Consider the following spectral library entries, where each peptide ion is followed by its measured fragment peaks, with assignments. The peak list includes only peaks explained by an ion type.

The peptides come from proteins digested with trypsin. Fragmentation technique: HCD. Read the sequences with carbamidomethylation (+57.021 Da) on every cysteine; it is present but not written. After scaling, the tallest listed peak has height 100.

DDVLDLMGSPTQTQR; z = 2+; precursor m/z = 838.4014
175.119	6	y1
187.109	1	int. DV-CO
201.123	5	int. LD-CO
203.066	2	a2
213.158	1	int. VL
215.103	2	int. DV
229.118	5	int. LD
231.061	15	b2
302.135	11	a3
303.178	5	y2
328.186	11	int. DVL
330.129	42	b3
404.226	6	y3
425.206	2	b4-H2O
443.213	11	b4
530.247	2	a5
532.280	4	y4
540.231	5	b5-H2O
558.238	21	b5
633.333	2	y5
643.333	4	a6
653.320	4	b6-H2O
671.329	10	b6
713.360	6	y6-NH3
730.384	48	y6
817.415	24	y7
856.428	6	y8-H2O
874.436	100	y8
987.474	2	y9-H2O
988.455	2	y9-NH3
1005.477	63	y9
1118.558	26	y10
1215.580	2	y11-H2O
1233.588	34	y11
1346.679	6	y12
1347.674	8	y12 M+1
ID confidence: 0.99

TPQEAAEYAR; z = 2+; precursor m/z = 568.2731
171.112	13	a2
175.119	15	y1
199.107	11	b2
226.118	34	int. PQ
355.160	9	int. PQE
409.216	10	y3
460.222	10	y8-H2O++
460.714	9	y8-NH3++
517.749	27	y9++
538.254	9	y4
609.304	41	y5
680.333	53	y6
791.364	10	y7-H2O
809.381	100	y7
920.409	14	y8-NH3
937.436	55	y8
ID confidence: 0.99

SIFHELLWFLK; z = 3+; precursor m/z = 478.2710
147.113	19	y1
159.092	19	immonium W
173.129	100	a2
201.124	9	b2
242.187	3	y2-H2O
243.134	2	int. EL
257.139	14	int. FH-CO
260.197	21	y2
267.109	9	int. HE
285.134	44	int. FH
288.663	5	y4-NH3++
300.173	5	int. LW
306.160	9	int. WF-CO
334.155	10	int. WF
356.219	3	int. ELL
362.182	3	int. HEL-H2O
380.195	3	int. HEL
398.221	3	int. IFH
407.265	20	y3
413.252	2	int. LLW
414.176	22	int. FHE
447.240	8	int. LWF
457.255	2	a4
485.252	6	b4
493.279	3	int. HELL
527.262	8	int. IFHE
542.298	4	int. ELLW
543.310	21	y8++
560.321	3	int. LLWF
586.301	3	a5
593.344	22	y4
596.285	3	b5-H2O
614.293	16	b5
616.845	8	y9++
617.346	8	y9++ M+1
699.385	3	a6
706.429	8	y5
709.363	2	b6-H2O
727.377	11	b6
819.515	8	y6
840.461	3	b7
930.540	3	y7-H2O
948.553	24	y7
ID confidence: 0.99

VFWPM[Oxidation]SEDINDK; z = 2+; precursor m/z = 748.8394
147.113	7	y1
159.092	100	immonium W
219.149	24	a2
245.096	10	int. PM[Oxidation]
247.144	17	b2
262.139	5	y2
334.154	4	int. FW
359.157	4	y3-NH3
376.184	10	y3
489.267	13	y4
500.733	9	y9-CH4SO++
523.729	2	y9-H2O++
532.731	52	y9++
576.199	10	int. PM[Oxidation]SED
593.773	5	y10-CH4SO++
604.293	10	y5
625.769	13	y10++
689.280	4	int. PM[Oxidation]SEDI
733.337	5	y6
820.365	19	y7
903.406	7	y8-CH4SO
967.402	11	y8
1000.458	52	y9-CH4SO
1046.445	3	y9-H2O
1064.454	57	y9
1250.534	6	y10
ID confidence: 0.99

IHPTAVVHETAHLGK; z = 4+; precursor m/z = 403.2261
147.113	33	y1
186.123	9	y2-H2O
204.134	42	y2
223.155	33	a2
251.150	100	b2
252.133	7	int. PTA-H2O
270.145	19	int. PTA
298.159	11	y8+++
310.152	8	int. TAH
317.218	26	y3
369.213	25	int. PTAV
374.956	10	y14++++
437.730	7	y8-H2O++
439.194	10	int. HETA
446.736	42	y8++
453.918	25	y13+++
468.281	8	int. PTAVV
496.268	20	y9++
525.316	7	y5
581.324	13	y11++
626.361	20	y6
631.847	23	y12++
737.393	8	y7-H2O
755.404	32	y7
892.461	32	y8
991.541	10	y9
ID confidence: 0.99